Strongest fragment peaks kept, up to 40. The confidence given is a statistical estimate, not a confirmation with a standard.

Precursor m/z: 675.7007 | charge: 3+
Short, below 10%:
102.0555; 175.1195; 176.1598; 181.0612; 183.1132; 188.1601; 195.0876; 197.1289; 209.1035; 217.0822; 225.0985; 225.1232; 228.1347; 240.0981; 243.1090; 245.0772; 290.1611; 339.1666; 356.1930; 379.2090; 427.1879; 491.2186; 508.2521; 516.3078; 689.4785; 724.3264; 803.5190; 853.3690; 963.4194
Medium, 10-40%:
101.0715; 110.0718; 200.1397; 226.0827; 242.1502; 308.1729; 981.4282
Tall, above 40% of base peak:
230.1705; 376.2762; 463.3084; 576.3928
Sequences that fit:
#1 LGHAETDEQLQNIISK[TMT6plex] (99%)
Chemical formula: C84[13C]4H146N23[15N]O30; Matched intensity: 88%; Cleavages seen: 11 of 15; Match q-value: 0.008; Organism: Mus musculus; Order not shown by the fragments: L1-H3, T6-D7, L10-Q11
Peak annotations: 101.0715 [imm. Q], 102.0555 [imm. E], 110.0718 [imm. H], 195.0876 [internal GH], 200.1397 [internal NI-CO], 209.1035 [internal HA], 217.0822 [internal TD], 228.1347 [internal NI], 230.1705 [tag ion], 242.1502 [internal QL], 243.1090 [internal QN], 245.0772 [internal DE], 290.1611 [b3-H2O], 308.1729 [b3], 356.1930 [internal LQN], 376.2762 [y1], 379.2090 [b4], 427.1879 [b8^2], 463.3084 [y2], 491.2186 [b9^2], 508.2521 [b5], 576.3928 [y3], 689.4785 [y4], 724.3264 [b7], 803.5190 [y5], 853.3690 [b8], 963.4194 [b9-H2O], 981.4282 [b9]

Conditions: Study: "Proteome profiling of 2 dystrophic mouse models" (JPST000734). Sample source (organism): Mus musculus. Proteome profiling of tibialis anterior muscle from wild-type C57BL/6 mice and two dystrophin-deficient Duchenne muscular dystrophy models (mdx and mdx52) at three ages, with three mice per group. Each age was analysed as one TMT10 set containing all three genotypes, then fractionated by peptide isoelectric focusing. Sample conditions: strain: C57BL/6 background; material: tibialis anterior muscle; health: mixed: healthy and Duchenne muscular dystrophy models; time: 16 weeks of age; multiplexed genotypes: wild type, mdx, mdx52 (3 mice each); fraction: IEF fraction 57. The digestion used trypsin. The spectra come from Q Exactive, and fragmentation was by HCD.